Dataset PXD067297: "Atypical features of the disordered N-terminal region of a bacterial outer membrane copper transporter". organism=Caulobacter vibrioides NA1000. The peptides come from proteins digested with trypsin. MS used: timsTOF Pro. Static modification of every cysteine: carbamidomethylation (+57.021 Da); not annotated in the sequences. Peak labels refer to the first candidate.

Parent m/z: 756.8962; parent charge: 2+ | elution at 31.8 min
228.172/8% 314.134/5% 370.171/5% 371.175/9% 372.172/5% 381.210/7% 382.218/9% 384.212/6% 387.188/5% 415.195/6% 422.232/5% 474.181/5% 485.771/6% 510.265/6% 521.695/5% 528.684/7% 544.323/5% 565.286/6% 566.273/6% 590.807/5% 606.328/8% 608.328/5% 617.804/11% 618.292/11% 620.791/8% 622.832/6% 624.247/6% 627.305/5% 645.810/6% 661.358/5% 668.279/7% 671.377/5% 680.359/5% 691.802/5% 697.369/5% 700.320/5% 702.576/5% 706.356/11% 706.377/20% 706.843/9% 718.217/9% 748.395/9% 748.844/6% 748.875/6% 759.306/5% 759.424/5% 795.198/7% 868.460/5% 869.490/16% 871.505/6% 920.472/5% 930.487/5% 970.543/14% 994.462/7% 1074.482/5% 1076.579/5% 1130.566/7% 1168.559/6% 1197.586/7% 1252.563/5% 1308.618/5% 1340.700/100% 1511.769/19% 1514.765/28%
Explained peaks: y5 (544.323); y8 (869.490); y9 (970.543); y9++ (485.771); y10 (1130.566); y12 (1340.700); b11 (1168.559); prec-NH3++ (748.395); int PLC (371.175)
Peptide candidates:
1. ATPLCTPEVAQAVR, 0.90
Modifications: only the fixed ones
Bond coverage: 6 of 13
Taxon: Caulobacter vibrioides
Precursor neutral mass: 1511.778 Da
Order not fixed by the main ion series: A1-T2, P3-L4, P7-V9, A10-Q11, A12-R14